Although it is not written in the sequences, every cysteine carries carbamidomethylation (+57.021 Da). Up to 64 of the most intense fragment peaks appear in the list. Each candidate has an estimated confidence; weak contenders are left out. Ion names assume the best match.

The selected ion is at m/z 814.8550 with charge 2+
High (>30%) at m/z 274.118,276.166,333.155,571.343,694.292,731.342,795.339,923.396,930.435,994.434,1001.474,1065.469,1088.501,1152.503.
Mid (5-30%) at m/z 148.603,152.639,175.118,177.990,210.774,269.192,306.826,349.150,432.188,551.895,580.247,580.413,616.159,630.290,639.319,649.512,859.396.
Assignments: 175.118 [y1], 580.247 [y5], 694.292 [y6], 795.339 [y7], 923.396 [y8], 994.434 [y9], 1065.469 [y10], 1152.503 [y11], 349.150 [b4], 630.290 [y6-CH4SO], 731.342 [y7-CH4SO], 859.396 [y8-CH4SO], 930.435 [y9-CH4SO], 1001.474 [y10-CH4SO], 1088.501 [y11-CH4SO], 274.118 [b3-H2O], 333.155 [int. FGQ]
Candidate: GSFGQSAAQTNSGNM(ox)R, confident
PTMs: oxidation on M15 | Elemental formula: C63H101N23O26S | Error: -3.3 ppm | Matched intensity: 76% | Protein: SusC-like TonB-dependent receptor (Fjoh_4814, A5FAF5) | Protein positions: 774-789 | Taxon: Flavobacterium johnsoniae | Precursor neutral mass: 1627.695 Da | Residues whose order the peaks leave open: G1-G4, S12-M15

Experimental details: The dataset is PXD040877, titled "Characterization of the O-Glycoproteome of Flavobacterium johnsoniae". Sample species: Flavobacterium johnsoniae UW101. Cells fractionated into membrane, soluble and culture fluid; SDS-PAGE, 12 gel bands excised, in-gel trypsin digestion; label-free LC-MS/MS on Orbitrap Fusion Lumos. Recorded for this sample: strain: UW101; extract: SDS-PAGE gel bands, trypsin digest. Proteins were proteolysed with trypsin. Tandem mass spectra were obtained on Orbitrap Fusion Lumos.